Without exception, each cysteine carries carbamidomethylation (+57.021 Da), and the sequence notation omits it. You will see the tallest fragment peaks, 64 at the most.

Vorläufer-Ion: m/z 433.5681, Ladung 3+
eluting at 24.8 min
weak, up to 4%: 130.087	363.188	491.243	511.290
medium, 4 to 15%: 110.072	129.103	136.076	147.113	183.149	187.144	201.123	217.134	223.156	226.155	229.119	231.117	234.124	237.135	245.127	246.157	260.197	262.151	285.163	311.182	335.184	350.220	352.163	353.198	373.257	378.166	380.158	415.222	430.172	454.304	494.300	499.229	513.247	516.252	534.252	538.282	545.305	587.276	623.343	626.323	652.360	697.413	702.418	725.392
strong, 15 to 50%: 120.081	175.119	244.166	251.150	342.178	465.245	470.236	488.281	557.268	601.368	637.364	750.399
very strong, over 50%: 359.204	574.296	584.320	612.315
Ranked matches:
1. LHVDFLSQPSR [99%]
Modified residues: none
Chemical formula: C58H91N17O17
Calculated monoisotopic mass: 1297.6779 Da
Precursor mass error: +3.5 ppm
Bond coverage: 8 of 10
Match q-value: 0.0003
Source protein: GST N-terminal domain-containing protein (PPAR00522_LOCUS17437, A0A7S0VEM9)
Residues the ladder does not order: L1-H2, S7-Q8
Ion assignments: 175.119 is y1, 262.151 is y2, 359.204 is y3, 574.296 is y5, 251.150 is b2, 350.220 is b3, 465.245 is b4, 612.315 is b5, 725.392 is b6, 245.127 is y2-NH3, 342.178 is y3-NH3, 470.236 is y4-NH3, 557.268 is y5-NH3, 223.156 is a2, 584.320 is a5, 201.123 is internal LS, 237.135 is internal HV, 352.163 is internal HVD, 499.229 is internal HVDF, 110.072 is imm(H), 120.081 is imm(F)

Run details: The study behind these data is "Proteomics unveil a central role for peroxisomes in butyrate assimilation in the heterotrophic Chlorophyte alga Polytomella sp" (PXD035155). The specimen is from Polytomella sp. SAG 198.80. Conditions of this sample: strain: SAG 198.80; material: cells; medium: HBP medium with butyrate (1 gC/L); time: exponential growth phase. Proteins were cut into peptides with trypsin. Mass spectrometer: Q Exactive HF.